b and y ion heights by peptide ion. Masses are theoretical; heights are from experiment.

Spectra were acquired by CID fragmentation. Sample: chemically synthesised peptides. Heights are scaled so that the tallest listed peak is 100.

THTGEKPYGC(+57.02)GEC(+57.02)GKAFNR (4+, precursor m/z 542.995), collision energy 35
[175.119,1] = y1
[199.095,1] = b4 2+
[212.459,1] = y5 3+
[231.466,1] = y6 3+
[239.114,71] = b2
[251.129,1] = b7 3+
[254.137,2] = y4 2+
[289.162,2] = y2
[305.484,1] = b8 3+
[318.185,5] = y5 2+
[324.491,1] = b9 3+
[327.664,1] = b6 2+
[327.824,1] = y8 3+
[340.162,9] = b3
[346.696,3] = y6 2+
[346.831,3] = y9 3+
[376.190,1] = b7 2+
[377.834,1] = b10 3+
[397.183,1] = b4
[400.175,4] = y10 3+
[419.182,1] = y11 3+
[426.711,52] = y7 2+
[436.230,13] = y3
[457.722,6] = b8 2+
[486.233,3] = b9 2+
[491.232,4] = y8 2+
[505.887,77] = y13 3+
[507.267,44] = y4
[512.206,7] = b14 3+
[519.743,9] = y9 2+
[526.226,9] = b5
[548.585,23] = y14 3+
[554.905,2] = b15 3+
[578.584,2] = b16 3+
[591.600,4] = y15 3+
[594.759,1] = b11 2+
[599.758,15] = y10 2+
[627.607,2] = b17 3+
[628.269,51] = y11 2+
[635.362,3] = y5
[654.321,13] = b6
[659.280,13] = b12 2+
[665.621,5] = b18 3+
[692.384,6] = y6
[709.801,25] = y12 2+
[739.295,3] = b13 2+
[751.373,1] = b7
[758.327,100] = y13 2+
[767.806,6] = b14 2+
[822.375,9] = y14 2+
[831.854,1] = b15 2+
[852.414,3] = y7
[886.896,1] = y15 2+
[914.437,2] = b8
[915.406,3] = y16 2+
[940.906,1] = b17 2+
[971.458,1] = b9
[981.457,1] = y8
[997.928,1] = b18 2+
[1038.479,1] = y9
[1198.509,1] = y10
[1255.531,1] = y11
[1534.605,1] = b14

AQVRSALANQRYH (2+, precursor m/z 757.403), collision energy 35
[299.171,3] = b3
[319.140,5] = y2
[394.694,1] = y6 2+
[399.235,1] = b8 2+
[451.236,1] = y7 2+
[455.272,13] = b4
[456.257,3] = b9 2+
[475.241,5] = y3
[520.286,1] = b10 2+
[530.270,1] = y9 2+
[542.305,7] = b5
[598.336,100] = b11 2+
[603.300,5] = y4
[613.342,8] = b6
[657.855,8] = y11 2+
[679.868,53] = b12 2+
[717.343,12] = y5
[721.884,5] = y12 2+
[726.426,25] = b7
[788.380,16] = y6
[797.463,14] = b8
[901.464,11] = y7
[911.506,17] = b9
[972.501,13] = y8
[1039.564,8] = b10
[1059.533,27] = y9
[1195.665,3] = b11
[1215.634,1] = y10
[1314.703,5] = y11
[1358.729,1] = b12

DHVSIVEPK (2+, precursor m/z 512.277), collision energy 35
[147.113,3] = y1
[220.100,1] = b4 2+
[244.166,45] = y2
[253.093,73] = b2
[293.184,1] = y5 2+
[326.177,3] = b6 2+
[352.162,50] = b3
[373.208,10] = y3
[386.234,3] = y7 2+
[439.194,17] = b4
[439.224,17] = b8 2+
[454.764,81] = y8 2+
[472.277,30] = y4
[552.278,10] = b5
[585.361,12] = y5
[651.346,19] = b6
[672.393,100] = y6
[771.461,80] = y7
[780.389,48] = b7
[877.441,12] = b8
[908.520,1] = y8

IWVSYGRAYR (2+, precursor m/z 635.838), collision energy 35
[300.171,85] = b2
[311.675,6] = y5 2+
[338.182,13] = y2
[393.206,9] = y6 2+
[399.239,13] = b3
[409.219,24] = y3
[436.722,17] = y7 2+
[467.251,5] = b8 2+
[486.257,33] = y8 2+
[486.271,33] = b4
[548.782,14] = b9 2+
[565.320,15] = y4
[579.296,100] = y9 2+
[622.342,62] = y5
[649.334,5] = b5
[706.356,8] = b6
[785.405,19] = y6
[862.457,19] = b7
[872.437,41] = y7
[933.494,14] = b8
[971.506,42] = y8
[1096.557,67] = b9
[1157.585,3] = y9

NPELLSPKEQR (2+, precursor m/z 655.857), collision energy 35
[212.103,7] = b2
[303.178,38] = y2
[329.188,1] = y5 2+
[341.146,19] = b3
[372.704,3] = y6 2+
[429.246,1] = y7 2+
[432.220,7] = y3
[440.250,1] = b8 2+
[454.230,29] = b4
[485.788,10] = y8 2+
[504.772,3] = b9 2+
[550.309,40] = y9 2+
[560.315,7] = y4
[567.314,17] = b5
[598.835,50] = y10 2+
[744.400,100] = y6
[751.398,6] = b7
[857.484,63] = y7
[879.493,1] = b8
[970.568,30] = y8
[1008.536,36] = b9
[1099.611,5] = y9
[1136.595,7] = b10
[1196.663,1] = y10

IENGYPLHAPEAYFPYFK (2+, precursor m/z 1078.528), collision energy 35
[357.177,2] = b3
[414.198,1] = b4
[457.245,2] = y3
[498.251,1] = b9 2+
[554.297,39] = y4
[577.262,4] = b5
[581.284,1] = y9 2+
[611.299,1] = b11 2+
[616.803,1] = y10 2+
[646.817,2] = b12 2+
[674.314,1] = b6
[685.332,6] = y11 2+
[701.366,19] = y5
[728.349,1] = b13 2+
[741.874,3] = y12 2+
[787.398,2] = b7
[790.401,28] = y13 2+
[801.883,2] = b14 2+
[850.409,5] = b15 2+
[864.429,8] = y6
[871.932,8] = y14 2+
[900.443,15] = y15 2+
[924.457,31] = b8
[931.941,4] = b16 2+
[935.466,15] = y7
[957.465,35] = y16 2+
[995.495,65] = b9
[1005.475,5] = b17 2+
[1064.509,3] = y8
[1092.547,1] = b10
[1161.562,100] = y9
[1221.590,9] = b11
[1232.599,66] = y10
[1292.627,8] = b12
[1369.658,34] = y11
[1455.690,21] = b13
[1482.742,6] = y12
[1579.794,97] = y13
[1602.759,63] = b14
[1699.812,1] = b15
[1742.858,1] = y14
[1799.879,3] = y15
[1862.875,6] = b16
[1913.922,1] = y16

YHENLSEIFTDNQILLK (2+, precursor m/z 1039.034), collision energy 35
[301.130,9] = b2
[373.281,7] = y3
[430.172,12] = b3
[486.365,4] = y4
[544.215,7] = b4
[546.308,1] = y9 2+
[567.267,1] = b9 2+
[614.424,3] = y5
[617.791,1] = b10 2+
[657.299,31] = b5
[667.372,1] = y11 2+
[675.304,1] = b11 2+
[728.466,29] = y6
[732.326,1] = b12 2+
[744.331,12] = b6
[767.430,1] = y13 2+
[796.355,4] = b13 2+
[824.451,1] = y14 2+
[843.493,20] = y7
[852.897,6] = b14 2+
[873.374,28] = b7
[888.973,2] = y15 2+
[909.439,8] = b15 2+
[944.541,43] = y8
[957.502,24] = y16 2+
[965.981,8] = b16 2+
[986.458,75] = b8
[1091.609,100] = y9
[1133.526,34] = b9
[1204.694,50] = y10
[1234.574,12] = b10
[1333.736,28] = y11
[1349.601,23] = b11
[1420.768,82] = y12
[1463.644,4] = b12
[1533.852,15] = y13
[1591.702,6] = b13
[1647.895,24] = y14
[1704.786,17] = b14
[1776.938,36] = y15
[1817.870,12] = b15
[1913.997,1] = y16
[1930.954,4] = b16

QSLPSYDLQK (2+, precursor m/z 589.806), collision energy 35
[216.098,8] = b2
[275.171,1] = y2
[329.182,16] = b3
[333.676,1] = y5 2+
[388.255,4] = y3
[425.719,100] = y7 2+
[426.235,100] = b4
[482.261,8] = y8 2+
[503.282,14] = y4
[513.267,1] = b5
[525.777,1] = y9 2+
[666.346,8] = y5
[676.330,1] = b6
[753.378,9] = y6
[791.357,1] = b7
[850.430,72] = y7
[904.441,1] = b8
[963.515,8] = y8
[1032.500,2] = b9
[1050.547,1] = y9

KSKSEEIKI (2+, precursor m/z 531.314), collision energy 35
[216.134,3] = b2
[251.665,1] = y4 2+
[260.197,17] = y2
[280.656,1] = b5 2+
[316.187,1] = y5 2+
[344.229,5] = b3
[345.177,2] = b6 2+
[373.281,27] = y3
[401.719,4] = b7 2+
[423.750,3] = y7 2+
[431.261,4] = b4
[465.766,100] = b8 2+
[467.266,11] = y8 2+
[502.324,5] = y4
[560.304,4] = b5
[631.366,3] = y5
[689.346,43] = b6
[718.398,10] = y6
[802.430,71] = b7
[846.493,5] = y7
[930.525,2] = b8
[933.525,30] = y8

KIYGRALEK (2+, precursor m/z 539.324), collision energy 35
[231.639,1] = b4 2+
[242.186,8] = b2
[276.155,4] = y2
[309.690,1] = b5 2+
[337.203,1] = y6 2+
[345.208,4] = b6 2+
[389.239,4] = y3
[401.750,1] = b7 2+
[405.250,3] = b3
[418.735,14] = y7 2+
[460.277,4] = y4
[462.271,1] = b4
[466.272,15] = b8 2+
[475.277,100] = y8 2+
[616.378,2] = y5
[618.372,3] = b5
[673.399,15] = y6
[689.409,3] = b6
[802.493,12] = b7
[836.462,96] = y7
[931.536,27] = b8
[949.547,44] = y8